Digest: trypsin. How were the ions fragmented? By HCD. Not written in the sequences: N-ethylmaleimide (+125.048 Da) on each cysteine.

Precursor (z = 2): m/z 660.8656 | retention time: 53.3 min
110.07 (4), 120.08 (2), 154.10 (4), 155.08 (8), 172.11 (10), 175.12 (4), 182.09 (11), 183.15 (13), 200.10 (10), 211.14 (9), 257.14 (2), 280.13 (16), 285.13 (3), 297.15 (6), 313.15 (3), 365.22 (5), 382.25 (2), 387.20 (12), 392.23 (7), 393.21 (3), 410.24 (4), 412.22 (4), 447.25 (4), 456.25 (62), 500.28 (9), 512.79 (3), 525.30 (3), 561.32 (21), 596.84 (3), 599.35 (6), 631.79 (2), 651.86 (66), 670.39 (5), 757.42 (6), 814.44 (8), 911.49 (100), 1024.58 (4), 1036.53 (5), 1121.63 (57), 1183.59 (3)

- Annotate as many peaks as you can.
  y1 +R (175.12); y3 +PD (387.20); y4 +L (500.28); y5 +V (599.35); y6 +A (670.39); y7 +S (757.42); y8 +G (814.44); y9 +P (911.49); y9++ (456.25); y10 +L (1024.58); y10++ (512.79); y11 +P (1121.63); y11++ (561.32); y12++ +A (596.84); b2 +QA (200.10); b3 +P (297.15); b4 +L (410.24); y9-H2O++ (447.25); b2-H2O (182.09); b3-NH3 (280.13); b4-H2O (392.23); b4-NH3 (393.21); a2 (172.11); a4 (382.25); precursor-H2O++ (651.86); internal PG (155.08); internal PL-CO (183.15); internal PL (211.14); internal PGSA (313.15); internal PLPG (365.22); internal PGSAV (412.22); internal PGSAVL (525.30)

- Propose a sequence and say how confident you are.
  QAPLPGSAVLPDR
Certainty: near certain, 99%
Next best: none found

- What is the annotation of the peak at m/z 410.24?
  The peak at m/z 410.24 belongs to b4, i.e. the first 4 residues (QAPL), charge 1+.

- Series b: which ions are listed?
  b2, b3 and b4.

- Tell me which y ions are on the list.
  y1, y3, y4, y5, y6, y7, y8, y9, y10, y11 and y12.